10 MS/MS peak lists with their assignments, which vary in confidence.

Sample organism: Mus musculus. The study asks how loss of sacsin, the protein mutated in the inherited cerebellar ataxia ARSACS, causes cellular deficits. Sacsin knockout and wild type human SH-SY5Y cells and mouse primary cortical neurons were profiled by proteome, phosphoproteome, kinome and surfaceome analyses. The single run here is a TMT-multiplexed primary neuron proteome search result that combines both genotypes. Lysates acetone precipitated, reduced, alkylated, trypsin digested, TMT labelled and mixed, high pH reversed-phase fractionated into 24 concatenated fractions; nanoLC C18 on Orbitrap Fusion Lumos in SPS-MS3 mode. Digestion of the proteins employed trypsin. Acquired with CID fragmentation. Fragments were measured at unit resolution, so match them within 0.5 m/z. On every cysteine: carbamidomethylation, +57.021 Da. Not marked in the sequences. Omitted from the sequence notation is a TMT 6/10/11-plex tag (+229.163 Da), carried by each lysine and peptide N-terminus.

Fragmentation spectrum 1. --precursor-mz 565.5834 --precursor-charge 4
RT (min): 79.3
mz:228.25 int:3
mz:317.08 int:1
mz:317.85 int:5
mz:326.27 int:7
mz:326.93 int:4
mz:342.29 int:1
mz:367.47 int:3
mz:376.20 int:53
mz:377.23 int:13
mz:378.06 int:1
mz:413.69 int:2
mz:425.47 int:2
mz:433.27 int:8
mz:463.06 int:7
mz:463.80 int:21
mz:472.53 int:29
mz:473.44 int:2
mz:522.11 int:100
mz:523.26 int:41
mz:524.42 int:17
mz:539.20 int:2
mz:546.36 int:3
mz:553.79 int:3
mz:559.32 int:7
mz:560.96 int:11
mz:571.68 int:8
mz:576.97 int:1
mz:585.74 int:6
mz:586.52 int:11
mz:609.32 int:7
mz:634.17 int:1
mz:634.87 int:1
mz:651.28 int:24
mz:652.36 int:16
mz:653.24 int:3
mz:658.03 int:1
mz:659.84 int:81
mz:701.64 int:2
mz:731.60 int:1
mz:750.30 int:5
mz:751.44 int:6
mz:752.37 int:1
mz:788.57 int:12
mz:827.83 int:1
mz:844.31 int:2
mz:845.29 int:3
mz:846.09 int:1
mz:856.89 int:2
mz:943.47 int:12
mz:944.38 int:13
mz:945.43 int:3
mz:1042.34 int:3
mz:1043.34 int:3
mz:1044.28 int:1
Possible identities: unassigned

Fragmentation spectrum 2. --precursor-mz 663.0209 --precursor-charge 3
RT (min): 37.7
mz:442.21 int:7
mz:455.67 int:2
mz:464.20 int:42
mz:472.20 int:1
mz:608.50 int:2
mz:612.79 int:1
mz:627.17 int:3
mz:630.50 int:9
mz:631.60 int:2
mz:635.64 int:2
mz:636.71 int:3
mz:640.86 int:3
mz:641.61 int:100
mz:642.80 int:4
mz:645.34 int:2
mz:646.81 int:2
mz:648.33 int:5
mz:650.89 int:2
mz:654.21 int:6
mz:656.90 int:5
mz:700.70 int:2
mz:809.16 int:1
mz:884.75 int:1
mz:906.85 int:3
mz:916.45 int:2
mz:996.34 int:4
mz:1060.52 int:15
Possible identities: no confident match

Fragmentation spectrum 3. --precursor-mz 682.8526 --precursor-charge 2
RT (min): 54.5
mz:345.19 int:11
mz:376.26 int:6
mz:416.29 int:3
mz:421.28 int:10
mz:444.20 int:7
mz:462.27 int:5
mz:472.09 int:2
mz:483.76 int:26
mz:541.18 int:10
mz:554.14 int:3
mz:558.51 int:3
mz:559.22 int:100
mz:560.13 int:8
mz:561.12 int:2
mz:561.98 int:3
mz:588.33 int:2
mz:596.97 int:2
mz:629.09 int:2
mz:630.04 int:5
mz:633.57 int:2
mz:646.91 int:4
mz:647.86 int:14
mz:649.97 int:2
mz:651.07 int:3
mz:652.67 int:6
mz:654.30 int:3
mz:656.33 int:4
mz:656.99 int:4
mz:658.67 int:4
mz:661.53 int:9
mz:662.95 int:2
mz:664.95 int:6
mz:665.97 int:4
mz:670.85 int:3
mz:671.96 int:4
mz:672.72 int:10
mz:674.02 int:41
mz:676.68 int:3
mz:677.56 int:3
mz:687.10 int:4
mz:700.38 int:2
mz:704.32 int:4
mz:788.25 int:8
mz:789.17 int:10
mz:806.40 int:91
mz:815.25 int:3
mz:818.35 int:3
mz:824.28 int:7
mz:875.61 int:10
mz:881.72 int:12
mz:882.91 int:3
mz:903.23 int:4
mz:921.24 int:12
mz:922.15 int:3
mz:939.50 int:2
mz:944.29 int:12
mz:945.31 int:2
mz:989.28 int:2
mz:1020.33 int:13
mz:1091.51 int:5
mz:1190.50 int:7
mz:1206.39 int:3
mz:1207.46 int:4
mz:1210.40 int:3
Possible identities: unknown

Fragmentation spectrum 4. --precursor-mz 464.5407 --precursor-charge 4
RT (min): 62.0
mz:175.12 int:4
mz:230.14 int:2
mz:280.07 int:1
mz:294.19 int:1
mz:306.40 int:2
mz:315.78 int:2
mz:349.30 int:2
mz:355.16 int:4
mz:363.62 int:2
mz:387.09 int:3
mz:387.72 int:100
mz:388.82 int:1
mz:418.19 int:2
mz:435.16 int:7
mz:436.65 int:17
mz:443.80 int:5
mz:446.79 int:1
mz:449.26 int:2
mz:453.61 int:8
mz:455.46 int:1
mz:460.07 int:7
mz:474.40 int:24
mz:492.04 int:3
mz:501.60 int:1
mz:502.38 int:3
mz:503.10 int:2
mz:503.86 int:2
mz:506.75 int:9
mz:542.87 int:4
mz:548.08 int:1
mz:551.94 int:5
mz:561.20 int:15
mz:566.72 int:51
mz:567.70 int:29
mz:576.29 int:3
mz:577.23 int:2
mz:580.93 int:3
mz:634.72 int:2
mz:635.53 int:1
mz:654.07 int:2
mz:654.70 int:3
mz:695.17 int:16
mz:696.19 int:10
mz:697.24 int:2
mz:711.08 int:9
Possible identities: {"KKTDFIPYR": "high"}
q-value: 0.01
Fragment annotation:
y1	175.12
b4+++	387.72
y3	435.16
b5+++	436.65
b6+++	474.40
b7+++	506.75
b8+++	561.20
b4++	580.93
y8++	634.72
y5	695.17
b6++	711.08

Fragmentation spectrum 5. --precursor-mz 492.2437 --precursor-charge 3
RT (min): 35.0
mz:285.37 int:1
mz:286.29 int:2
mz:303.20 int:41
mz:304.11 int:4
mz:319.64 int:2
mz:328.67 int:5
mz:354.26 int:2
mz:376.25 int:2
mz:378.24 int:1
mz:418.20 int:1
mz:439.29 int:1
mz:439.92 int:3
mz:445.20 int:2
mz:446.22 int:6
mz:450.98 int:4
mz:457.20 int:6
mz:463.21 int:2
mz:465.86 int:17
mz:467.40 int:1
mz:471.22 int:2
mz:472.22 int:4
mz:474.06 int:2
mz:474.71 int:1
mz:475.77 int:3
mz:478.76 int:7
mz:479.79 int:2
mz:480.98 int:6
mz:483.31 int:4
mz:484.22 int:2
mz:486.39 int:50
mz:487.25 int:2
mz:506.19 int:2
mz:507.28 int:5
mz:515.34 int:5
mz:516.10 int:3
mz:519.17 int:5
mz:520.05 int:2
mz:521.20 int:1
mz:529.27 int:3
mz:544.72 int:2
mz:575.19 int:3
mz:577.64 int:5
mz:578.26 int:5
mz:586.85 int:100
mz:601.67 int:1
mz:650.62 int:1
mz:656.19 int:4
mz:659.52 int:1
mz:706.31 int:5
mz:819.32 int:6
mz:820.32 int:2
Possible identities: {"TDEMLHTDQR": "high"}
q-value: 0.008
Taxon: Mus musculus
Fragment annotation:
y2	303.20
y5++	328.67
b2	446.22
b6++	478.76
prec-H2O+++	486.39
y8++	515.34
y4	519.17
y4 M+1	520.05
b7++	529.27
b3	575.19
b8++	586.85
y5	656.19
b4	706.31
b5	819.32
b5 M+1	820.32

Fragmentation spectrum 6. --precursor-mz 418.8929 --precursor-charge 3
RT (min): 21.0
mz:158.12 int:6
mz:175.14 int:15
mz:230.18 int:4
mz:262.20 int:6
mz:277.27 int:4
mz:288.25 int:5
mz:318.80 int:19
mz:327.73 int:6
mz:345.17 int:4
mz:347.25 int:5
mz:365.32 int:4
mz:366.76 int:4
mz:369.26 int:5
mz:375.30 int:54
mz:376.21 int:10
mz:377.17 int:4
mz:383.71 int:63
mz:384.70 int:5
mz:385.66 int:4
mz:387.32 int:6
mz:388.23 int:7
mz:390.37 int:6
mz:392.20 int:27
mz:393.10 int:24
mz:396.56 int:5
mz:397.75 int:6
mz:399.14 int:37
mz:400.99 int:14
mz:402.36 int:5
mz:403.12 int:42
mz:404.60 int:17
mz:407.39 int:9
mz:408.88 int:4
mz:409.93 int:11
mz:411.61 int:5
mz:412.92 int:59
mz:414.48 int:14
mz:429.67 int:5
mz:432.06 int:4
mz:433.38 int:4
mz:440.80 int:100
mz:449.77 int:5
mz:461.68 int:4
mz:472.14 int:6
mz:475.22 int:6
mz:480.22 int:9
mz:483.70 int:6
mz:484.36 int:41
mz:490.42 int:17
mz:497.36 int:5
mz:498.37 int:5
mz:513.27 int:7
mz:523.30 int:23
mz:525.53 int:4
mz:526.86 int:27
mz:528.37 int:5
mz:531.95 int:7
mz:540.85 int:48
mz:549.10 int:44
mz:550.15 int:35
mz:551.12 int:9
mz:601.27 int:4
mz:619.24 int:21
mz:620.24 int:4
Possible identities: {"YSREDSIR": "high"}
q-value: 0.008
Taxon: Mus musculus
Fragment annotation:
y1	175.14
b3++	318.80
y3	375.30
y3 M+1	376.21
prec-H2O+++	412.92
b5++	440.80
b2	480.22
b6++	484.36
y4	490.42
b7++	540.85
y5	619.24
y5 M+1	620.24

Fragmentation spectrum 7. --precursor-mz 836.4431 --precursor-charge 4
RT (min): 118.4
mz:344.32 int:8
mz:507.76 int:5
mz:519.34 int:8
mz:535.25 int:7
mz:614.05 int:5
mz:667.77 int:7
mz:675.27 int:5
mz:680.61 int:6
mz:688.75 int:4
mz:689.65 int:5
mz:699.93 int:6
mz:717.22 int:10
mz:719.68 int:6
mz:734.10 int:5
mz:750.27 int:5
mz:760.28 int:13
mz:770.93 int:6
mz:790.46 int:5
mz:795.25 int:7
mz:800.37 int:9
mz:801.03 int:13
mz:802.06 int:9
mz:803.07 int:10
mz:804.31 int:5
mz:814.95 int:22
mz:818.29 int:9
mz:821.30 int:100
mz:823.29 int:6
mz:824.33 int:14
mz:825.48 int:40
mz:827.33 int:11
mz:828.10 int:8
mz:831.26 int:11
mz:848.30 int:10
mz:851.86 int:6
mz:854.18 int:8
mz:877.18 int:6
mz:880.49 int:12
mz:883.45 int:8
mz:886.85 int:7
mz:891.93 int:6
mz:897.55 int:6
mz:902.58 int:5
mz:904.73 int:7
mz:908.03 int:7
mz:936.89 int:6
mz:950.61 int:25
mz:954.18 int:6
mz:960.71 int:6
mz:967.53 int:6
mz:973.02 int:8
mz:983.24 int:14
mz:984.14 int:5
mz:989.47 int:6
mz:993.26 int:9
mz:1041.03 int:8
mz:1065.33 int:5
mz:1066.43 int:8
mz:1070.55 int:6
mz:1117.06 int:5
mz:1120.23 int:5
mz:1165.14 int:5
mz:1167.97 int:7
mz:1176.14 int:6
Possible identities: unidentified

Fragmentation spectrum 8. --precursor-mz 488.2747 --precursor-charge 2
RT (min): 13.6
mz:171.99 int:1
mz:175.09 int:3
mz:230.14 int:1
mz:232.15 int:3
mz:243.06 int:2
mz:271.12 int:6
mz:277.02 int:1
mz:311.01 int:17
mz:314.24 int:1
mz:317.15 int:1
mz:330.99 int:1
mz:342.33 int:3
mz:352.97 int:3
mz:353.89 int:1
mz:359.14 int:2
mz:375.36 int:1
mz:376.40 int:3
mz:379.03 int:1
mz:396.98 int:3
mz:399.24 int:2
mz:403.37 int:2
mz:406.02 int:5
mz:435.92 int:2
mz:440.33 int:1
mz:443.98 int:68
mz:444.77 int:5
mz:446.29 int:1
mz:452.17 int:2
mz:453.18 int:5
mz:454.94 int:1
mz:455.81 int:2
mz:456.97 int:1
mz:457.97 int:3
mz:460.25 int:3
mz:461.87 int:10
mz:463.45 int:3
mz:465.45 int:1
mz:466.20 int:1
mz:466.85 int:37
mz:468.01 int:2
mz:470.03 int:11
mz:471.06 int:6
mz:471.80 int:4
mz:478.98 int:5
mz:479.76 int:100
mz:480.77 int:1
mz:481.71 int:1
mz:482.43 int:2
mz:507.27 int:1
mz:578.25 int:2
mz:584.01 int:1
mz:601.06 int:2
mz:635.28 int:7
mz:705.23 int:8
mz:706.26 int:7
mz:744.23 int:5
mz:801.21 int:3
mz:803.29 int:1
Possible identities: unidentified

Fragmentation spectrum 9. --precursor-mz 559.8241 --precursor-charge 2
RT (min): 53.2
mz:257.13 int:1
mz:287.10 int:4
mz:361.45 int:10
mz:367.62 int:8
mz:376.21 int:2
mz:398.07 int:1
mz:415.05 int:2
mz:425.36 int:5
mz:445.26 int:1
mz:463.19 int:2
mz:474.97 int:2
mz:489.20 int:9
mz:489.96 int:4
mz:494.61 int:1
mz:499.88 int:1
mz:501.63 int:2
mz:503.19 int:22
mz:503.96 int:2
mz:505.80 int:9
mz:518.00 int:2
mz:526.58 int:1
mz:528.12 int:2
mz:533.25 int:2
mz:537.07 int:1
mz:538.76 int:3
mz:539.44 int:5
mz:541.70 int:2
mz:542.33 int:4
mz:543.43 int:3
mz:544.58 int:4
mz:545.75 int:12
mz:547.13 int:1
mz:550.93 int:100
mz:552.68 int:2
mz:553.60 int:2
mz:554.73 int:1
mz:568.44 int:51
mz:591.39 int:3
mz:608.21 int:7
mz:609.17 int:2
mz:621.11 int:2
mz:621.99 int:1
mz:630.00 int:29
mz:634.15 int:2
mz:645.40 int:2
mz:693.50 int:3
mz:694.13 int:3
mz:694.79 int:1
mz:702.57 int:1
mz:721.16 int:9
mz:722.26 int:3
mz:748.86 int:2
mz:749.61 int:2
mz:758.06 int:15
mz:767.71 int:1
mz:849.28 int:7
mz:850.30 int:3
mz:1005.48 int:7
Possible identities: unidentified

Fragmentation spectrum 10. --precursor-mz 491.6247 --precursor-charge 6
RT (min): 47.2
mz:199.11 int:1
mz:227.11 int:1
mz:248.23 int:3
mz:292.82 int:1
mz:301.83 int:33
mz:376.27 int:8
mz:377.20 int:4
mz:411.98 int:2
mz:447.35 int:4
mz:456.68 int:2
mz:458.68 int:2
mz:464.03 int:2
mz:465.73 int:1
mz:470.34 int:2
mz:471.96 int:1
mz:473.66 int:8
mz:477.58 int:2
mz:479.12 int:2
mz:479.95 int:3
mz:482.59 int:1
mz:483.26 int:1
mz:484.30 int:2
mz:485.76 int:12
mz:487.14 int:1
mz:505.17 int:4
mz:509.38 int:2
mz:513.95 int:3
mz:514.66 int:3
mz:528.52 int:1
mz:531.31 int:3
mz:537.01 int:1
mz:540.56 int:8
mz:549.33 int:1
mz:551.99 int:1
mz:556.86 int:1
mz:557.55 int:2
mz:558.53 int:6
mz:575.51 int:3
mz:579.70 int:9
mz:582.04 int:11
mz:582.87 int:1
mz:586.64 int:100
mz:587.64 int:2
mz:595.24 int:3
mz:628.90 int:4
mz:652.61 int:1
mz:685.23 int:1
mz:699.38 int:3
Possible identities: none found